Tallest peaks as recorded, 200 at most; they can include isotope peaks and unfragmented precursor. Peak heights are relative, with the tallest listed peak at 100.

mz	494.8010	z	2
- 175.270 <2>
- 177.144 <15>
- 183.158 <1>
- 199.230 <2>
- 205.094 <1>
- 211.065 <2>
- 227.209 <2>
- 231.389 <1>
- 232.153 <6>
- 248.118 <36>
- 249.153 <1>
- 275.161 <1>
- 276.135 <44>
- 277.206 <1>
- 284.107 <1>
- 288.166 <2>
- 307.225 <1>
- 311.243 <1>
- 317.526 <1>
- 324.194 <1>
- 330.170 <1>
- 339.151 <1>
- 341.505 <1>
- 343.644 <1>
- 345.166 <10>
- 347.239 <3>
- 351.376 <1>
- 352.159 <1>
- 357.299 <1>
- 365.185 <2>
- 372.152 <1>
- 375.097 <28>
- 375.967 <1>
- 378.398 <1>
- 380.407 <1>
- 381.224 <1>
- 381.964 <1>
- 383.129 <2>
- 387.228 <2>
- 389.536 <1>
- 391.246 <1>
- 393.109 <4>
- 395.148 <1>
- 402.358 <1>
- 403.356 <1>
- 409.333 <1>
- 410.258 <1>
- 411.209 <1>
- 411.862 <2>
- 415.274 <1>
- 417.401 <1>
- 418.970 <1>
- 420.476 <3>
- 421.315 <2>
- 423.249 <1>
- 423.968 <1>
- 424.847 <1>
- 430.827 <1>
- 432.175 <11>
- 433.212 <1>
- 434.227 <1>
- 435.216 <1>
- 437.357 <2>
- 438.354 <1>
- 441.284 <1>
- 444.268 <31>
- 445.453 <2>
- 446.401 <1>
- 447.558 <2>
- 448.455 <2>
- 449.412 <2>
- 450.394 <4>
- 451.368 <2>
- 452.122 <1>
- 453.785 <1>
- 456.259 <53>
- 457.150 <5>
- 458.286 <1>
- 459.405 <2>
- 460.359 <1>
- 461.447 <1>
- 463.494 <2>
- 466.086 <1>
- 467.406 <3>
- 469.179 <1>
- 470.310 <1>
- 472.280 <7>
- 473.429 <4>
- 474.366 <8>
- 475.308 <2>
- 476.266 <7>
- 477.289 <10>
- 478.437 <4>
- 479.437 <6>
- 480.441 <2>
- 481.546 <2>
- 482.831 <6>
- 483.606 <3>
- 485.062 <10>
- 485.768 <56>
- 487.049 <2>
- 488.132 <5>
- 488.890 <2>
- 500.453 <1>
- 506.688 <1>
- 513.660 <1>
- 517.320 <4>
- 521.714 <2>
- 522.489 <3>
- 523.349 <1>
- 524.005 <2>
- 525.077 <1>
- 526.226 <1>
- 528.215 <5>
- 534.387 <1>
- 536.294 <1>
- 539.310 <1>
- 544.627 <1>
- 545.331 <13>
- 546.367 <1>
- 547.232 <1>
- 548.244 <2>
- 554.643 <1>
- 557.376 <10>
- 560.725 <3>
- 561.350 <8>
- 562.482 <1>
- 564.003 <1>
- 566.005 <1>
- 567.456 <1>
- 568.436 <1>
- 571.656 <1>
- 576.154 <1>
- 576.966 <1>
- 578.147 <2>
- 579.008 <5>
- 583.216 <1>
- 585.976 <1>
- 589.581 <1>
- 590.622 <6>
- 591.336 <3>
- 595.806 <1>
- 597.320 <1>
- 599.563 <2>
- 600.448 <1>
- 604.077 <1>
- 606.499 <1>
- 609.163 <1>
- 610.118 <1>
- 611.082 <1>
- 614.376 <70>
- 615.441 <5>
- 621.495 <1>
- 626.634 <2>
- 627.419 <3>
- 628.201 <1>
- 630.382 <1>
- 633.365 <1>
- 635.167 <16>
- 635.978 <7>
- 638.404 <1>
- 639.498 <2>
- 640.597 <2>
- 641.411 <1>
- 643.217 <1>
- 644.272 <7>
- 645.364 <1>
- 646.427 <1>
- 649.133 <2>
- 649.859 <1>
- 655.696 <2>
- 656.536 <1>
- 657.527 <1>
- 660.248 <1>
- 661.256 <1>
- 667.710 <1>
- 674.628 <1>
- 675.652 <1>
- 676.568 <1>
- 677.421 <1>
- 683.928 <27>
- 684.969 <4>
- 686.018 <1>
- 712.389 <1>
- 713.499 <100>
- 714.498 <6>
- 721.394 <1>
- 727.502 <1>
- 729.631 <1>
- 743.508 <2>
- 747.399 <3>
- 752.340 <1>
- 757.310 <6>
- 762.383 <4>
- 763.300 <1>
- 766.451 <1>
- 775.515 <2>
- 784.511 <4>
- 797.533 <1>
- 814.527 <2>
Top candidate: FQLKPLSR (prob. 0.85); or something unlisted (prob. 0.15)
Molecular formula: C46H77N13O11; Calculated mass: 987.5866 Da; Explained intensity: 14%; Bonds covered: 3 of 7; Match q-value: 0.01; Protein's organism: Rattus norvegicus
Fragment assignments:
276.135	b2
472.280	y4
517.320	b4
597.320	b5-NH3
614.376	b5

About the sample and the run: The sample was obtained from Rattus norvegicus. Conditions of this sample: strain: A10 (ATCC CRL-1476); material: aortic vascular smooth muscle cells; medium: high glucose DMEM with 10% fetal bovine serum; treatment: rabbit serum control pull-down; extract: immunoprecipitate eluate. The digestion used trypsin. Measured on LTQ Orbitrap Elite (CID).